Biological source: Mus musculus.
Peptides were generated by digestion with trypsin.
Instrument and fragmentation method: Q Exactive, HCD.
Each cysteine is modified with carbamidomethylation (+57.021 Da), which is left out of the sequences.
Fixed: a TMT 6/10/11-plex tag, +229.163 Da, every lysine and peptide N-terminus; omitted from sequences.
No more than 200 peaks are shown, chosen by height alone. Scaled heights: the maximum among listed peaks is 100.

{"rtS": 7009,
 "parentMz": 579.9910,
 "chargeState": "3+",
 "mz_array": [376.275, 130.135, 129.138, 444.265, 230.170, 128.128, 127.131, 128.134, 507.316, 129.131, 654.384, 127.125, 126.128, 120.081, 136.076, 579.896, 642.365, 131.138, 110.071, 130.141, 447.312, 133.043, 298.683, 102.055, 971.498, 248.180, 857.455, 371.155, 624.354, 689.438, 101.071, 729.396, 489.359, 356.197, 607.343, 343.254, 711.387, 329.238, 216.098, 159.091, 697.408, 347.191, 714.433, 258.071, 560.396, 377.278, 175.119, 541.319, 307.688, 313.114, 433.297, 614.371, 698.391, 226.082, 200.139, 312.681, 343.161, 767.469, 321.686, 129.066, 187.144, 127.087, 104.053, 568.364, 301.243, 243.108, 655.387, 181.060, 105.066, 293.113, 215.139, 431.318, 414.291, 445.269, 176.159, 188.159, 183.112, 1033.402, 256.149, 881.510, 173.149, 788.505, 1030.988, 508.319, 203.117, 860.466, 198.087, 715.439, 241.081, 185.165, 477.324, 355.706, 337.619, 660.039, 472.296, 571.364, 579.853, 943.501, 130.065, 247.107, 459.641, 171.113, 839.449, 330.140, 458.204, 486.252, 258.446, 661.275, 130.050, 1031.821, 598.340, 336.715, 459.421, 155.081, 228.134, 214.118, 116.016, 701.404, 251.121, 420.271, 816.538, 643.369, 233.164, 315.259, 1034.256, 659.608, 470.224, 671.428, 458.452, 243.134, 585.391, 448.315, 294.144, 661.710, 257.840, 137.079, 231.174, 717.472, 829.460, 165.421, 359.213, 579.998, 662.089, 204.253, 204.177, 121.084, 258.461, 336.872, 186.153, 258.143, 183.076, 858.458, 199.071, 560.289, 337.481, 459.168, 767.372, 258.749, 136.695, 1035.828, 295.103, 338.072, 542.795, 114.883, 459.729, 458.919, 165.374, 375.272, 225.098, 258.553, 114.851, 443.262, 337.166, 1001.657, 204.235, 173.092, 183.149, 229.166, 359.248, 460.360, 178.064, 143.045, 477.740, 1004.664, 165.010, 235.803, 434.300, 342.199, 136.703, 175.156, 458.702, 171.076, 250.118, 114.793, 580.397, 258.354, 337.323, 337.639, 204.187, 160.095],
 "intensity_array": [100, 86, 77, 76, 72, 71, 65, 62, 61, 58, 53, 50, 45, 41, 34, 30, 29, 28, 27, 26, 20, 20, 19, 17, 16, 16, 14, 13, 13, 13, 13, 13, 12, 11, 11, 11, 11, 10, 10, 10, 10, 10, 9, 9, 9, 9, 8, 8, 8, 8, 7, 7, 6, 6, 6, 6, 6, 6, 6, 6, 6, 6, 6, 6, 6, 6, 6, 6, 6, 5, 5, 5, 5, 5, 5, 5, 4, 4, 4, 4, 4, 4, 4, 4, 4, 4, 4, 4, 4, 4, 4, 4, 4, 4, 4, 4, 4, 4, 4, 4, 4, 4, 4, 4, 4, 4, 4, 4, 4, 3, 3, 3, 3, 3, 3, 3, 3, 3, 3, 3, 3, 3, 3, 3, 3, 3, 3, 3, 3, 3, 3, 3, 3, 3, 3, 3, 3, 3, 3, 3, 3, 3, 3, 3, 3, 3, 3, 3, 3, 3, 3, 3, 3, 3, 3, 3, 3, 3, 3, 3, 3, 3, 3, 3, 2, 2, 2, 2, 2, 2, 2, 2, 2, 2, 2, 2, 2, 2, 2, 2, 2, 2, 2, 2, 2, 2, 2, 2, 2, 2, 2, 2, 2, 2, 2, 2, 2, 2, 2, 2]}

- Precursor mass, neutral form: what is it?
  (m/z − 1.00728) × 3 = 1736.951 Da.

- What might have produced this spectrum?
  VDPTSQNLFMK
Estimated confidence: 0.99

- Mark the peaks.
  376.275 (y(1)), 507.316 (y(2)), 654.384 (y(3)), 767.469 (y(4)), 881.510 (y(5)), 329.238 (b(1)), 444.265 (b(2)), 541.319 (b(3)), 642.365 (b(4)), 729.396 (b(5)), 857.455 (b(6)), 971.498 (b(7)), 359.248 (y(1)-NH3), 624.354 (b(4)-H2O), 711.387 (b(5)-H2O), 839.449 (b(6)-H2O), 301.243 (a(1)), 614.371 (a(4)), 701.404 (a(5)), 829.460 (a(6)), 943.501 (a(7)), 198.087 (internal SQ-H2O), 200.139 (internal NL-CO), 216.098 (internal SQ), 228.134 (internal NL), 243.108 (internal QN), 330.140 (internal SQN), 101.071 (Q immonium), 104.053 (M immonium), 120.081 (F immonium), 230.170 (intact tag), 126.128 (tag reporter), 127.125 (tag reporter), 127.131 (tag reporter), 128.128 (tag reporter), 128.134 (tag reporter), 129.131 (tag reporter), 129.138 (tag reporter), 130.135 (tag reporter), 130.141 (tag reporter), 131.138 (tag reporter), 121.084 (F immonium 13C), 231.174 (intact tag 13C), 377.278 (y(1) 13C), 445.269 (b(2) 13C), 508.319 (y(2) 13C), 643.369 (b(4) 13C), 655.387 (y(3) 13C), 858.458 (b(6) 13C)

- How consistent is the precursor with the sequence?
  With a calculated m/z of 579.9918, the error comes to -1.4 ppm.

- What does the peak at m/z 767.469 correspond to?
  Assignment for m/z 767.469: y(4), i.e. the last 4 residues (LFMK), charge 1+.

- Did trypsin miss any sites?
  None.

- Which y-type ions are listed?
  y1, y2, y3, y4 and y5.